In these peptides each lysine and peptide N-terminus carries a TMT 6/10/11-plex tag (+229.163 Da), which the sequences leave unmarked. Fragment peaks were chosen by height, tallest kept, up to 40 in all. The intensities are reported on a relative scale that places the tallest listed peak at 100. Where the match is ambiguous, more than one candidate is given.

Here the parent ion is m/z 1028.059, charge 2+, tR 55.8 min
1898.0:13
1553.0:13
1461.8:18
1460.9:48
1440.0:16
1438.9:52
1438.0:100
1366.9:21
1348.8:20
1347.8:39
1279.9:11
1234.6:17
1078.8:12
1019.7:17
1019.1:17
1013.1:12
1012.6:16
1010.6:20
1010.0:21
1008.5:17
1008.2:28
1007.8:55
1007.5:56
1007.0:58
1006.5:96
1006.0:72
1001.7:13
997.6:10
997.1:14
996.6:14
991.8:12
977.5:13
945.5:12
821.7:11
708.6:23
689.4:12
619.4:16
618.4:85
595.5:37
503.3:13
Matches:
#1 GSEN[Deamidated]ASSNSGLLLPLPLR, 0.99
PTMs: deamidation on N4
Formula: C86[13C]4H152N23[15N]O30
Calculated mass: 2054.1211 Da
Matched intensity: 51%
Cleavages seen: 9 of 17
From protein: Volume-regulated anion channel subunit LRRC8B (Lrrc8b, Q5DU41)
Taxon: Mus musculus
Observed mass: 2054.103 Da
Fragment matches: [(503.3, "b3"), (595.5, "y5"), (618.4, "b4"), (619.4, "b4 M+1"), (689.4, "b5"), (708.6, "y6"), (821.7, "y7"), (977.5, "b8"), (991.8, "y9"), (1019.1, "prec-H2O++"), (1078.8, "y10"), (1234.6, "b11"), (1279.9, "y12"), (1347.8, "b12"), (1348.8, "b12 M+1"), (1366.9, "y13"), (1438.0, "y14"), (1438.9, "y14 M+1"), (1460.9, "b13"), (1461.8, "b13 M+1"), (1553.0, "y15")]

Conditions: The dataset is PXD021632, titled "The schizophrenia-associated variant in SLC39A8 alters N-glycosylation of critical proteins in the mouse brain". Species: Mus musculus. Recorded for this sample: material: cerebral cortex; time: adult; extract: N-glycopeptides (HILIC and multi-lectin enrichment, PNGase F deglycosylated); fraction: 9. The peptides result from digestion with trypsin. Spectra from Orbitrap Fusion Lumos, fragmentation method CID. Fragment tolerance: 0.5 m/z.